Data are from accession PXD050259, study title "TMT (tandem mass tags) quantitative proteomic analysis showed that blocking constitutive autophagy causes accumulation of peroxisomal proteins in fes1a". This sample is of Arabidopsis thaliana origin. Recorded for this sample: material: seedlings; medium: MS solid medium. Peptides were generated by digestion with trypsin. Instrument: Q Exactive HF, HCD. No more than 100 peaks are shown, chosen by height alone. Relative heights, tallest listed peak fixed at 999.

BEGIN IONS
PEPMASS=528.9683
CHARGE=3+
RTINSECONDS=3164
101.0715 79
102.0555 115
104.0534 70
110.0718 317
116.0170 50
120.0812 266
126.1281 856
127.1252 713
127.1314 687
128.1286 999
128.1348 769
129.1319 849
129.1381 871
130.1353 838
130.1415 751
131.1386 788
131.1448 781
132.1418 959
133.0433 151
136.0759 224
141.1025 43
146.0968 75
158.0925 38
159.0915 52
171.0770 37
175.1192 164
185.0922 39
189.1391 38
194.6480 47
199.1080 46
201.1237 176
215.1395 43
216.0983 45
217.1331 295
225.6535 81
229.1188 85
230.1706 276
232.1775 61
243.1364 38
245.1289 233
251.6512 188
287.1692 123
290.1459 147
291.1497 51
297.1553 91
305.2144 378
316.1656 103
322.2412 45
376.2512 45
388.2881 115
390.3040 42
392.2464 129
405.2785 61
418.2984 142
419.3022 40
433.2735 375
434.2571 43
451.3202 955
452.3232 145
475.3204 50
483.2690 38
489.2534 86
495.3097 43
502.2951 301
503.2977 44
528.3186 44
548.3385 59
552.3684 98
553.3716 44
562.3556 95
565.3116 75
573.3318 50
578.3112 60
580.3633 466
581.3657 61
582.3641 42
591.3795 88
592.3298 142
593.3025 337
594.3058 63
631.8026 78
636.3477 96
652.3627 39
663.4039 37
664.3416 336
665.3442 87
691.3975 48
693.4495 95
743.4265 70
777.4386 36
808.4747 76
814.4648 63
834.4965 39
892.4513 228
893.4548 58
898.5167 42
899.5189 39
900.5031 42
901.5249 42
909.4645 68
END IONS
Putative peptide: [TMTpro]-QC[Carbamidomethyl]ALDLEK[TMTpro] - almost certain
Chemical formula: C56[13C]14H119N13[15N]4O21S; Precursor mass error: -0.5 ppm; Matched intensity: 71%; Bond coverage: 7 of 7; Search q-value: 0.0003; Neutral mass: 1583.883 Da; Order taken from the database: none
Fragment annotation: 451.3202 -> y(1)+, 580.3633 -> y(2)+, 693.4495 -> y(3)+, 808.4747 -> y(4)+, 433.2735 -> b(1)+, 593.3025 -> b(2)+, 664.3416 -> b(3)+, 892.4513 -> b(5)+, 562.3556 -> y(2)-H2O+, 405.2785 -> a(1)+, 565.3116 -> a(2)+, 636.3477 -> a(3)+, 101.0715 -> imm. Q, 102.0555 -> imm. E, 133.0433 -> imm. C(cam), 305.2144 -> whole tag, 126.1281 -> tag reporter, 127.1252 -> tag reporter, 127.1314 -> tag reporter, 128.1286 -> tag reporter, 128.1348 -> tag reporter, 129.1319 -> tag reporter, 129.1381 -> tag reporter, 130.1353 -> tag reporter, 130.1415 -> tag reporter, 131.1386 -> tag reporter, 131.1448 -> tag reporter, 132.1418 -> tag reporter, 452.3232 -> y(1)+ 13C, 581.3657 -> y(2)+ 13C, 582.3641 -> y(2)+ 13C2, 594.3058 -> b(2)+ 13C, 665.3442 -> b(3)+ 13C, 893.4548 -> b(5)+ 13C